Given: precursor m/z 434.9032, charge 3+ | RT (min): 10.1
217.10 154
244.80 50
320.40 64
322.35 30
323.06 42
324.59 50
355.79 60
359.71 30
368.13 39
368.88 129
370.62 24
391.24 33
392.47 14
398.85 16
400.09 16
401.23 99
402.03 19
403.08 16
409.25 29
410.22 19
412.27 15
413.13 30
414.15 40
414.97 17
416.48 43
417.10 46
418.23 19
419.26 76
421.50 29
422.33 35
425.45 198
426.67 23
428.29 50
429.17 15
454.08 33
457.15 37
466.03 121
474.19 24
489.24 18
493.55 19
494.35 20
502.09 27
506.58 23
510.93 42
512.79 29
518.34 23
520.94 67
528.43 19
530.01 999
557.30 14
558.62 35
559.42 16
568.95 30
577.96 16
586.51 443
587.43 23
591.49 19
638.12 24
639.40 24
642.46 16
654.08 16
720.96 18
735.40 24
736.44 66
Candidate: MLQEVRENKR
How sure: almost certain
Molecular formula: C53H95N19O17S | Theoretical neutral mass: 1301.6874 Da | Error: +0.3 ppm | Matched intensity: 48% | Bond coverage: 4 of 9 | Stretches of unproven order: V5-R10
Peak assignments:
401.23 → y6 2+
466.03 → y7 2+ +E
530.01 → y8 2+ +Q
586.51 → y9 2+ +L
502.09 → b4
217.10 → a2

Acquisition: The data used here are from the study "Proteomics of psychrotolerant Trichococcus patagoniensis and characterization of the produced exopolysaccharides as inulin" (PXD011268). Sample: Trichococcus patagoniensis. Sample conditions: strain: DSM 18806T; material: cells; treatment: growth at 30 °C; extract: French press lysate, in-gel tryptic digest; fraction: gel slice a. Enzymatic digestion was performed using trypsin. Instrument: LTQ Orbitrap; fragmentation: CID. Fragment masses are of low resolution, good to about 0.5 m/z.